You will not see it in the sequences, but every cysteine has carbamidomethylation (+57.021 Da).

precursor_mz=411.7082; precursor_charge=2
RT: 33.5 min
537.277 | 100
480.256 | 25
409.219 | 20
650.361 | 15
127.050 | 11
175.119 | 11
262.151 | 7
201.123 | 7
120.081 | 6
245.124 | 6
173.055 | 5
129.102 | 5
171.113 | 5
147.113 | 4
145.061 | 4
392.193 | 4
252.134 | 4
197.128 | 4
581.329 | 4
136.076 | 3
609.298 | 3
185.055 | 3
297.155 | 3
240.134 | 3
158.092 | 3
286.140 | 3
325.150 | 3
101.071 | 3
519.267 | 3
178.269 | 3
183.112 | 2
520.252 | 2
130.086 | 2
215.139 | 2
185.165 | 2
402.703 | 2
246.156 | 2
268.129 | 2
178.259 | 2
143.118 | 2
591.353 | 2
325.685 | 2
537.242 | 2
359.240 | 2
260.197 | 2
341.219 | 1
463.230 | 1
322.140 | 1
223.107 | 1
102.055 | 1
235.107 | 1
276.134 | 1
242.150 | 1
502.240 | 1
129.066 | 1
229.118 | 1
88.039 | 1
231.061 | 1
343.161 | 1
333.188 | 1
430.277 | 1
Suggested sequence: GDLGAFSR
Posterior probability: 0.99
Modifications: none | Formula: C35H55N11O12 | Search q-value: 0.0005 | From protein: Peptidyl-prolyl cis-trans isomerase (PIN1, A0A0A0MWZ5) | Measured neutral mass: 821.402 Da | Residues the ladder does not order: G1-D2
Assignments:
537.28,y5
480.26,y4
409.22,y3
650.36,y6
175.12,y1
262.15,y2
201.12,internal DL-CO
120.08,imm(F)
245.12,y2-NH3
173.06,b2
171.11,internal LG
145.06,a2
392.19,y3-NH3
158.09,y1-NH3
286.14,b3
325.15,b4-H2O
101.07,internal GA-CO
519.27,y5-H2O
520.25,y5-NH3
402.70,parent-H2O^2
268.13,b3-H2O
143.12,internal LG-CO
325.69,y6^2
463.23,y4-NH3
235.11,internal FS
276.13,internal GAF
242.15,internal LGA
129.07,internal GA
229.12,internal DL
88.04,imm(D)
343.16,b4

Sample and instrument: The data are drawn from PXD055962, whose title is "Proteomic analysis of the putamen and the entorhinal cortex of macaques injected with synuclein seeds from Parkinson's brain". The sample: organism: Papio (baboon). Protein cleavage by trypsin. For these measurements the instrument was Orbitrap Fusion Lumos and fragmentation was done by HCD.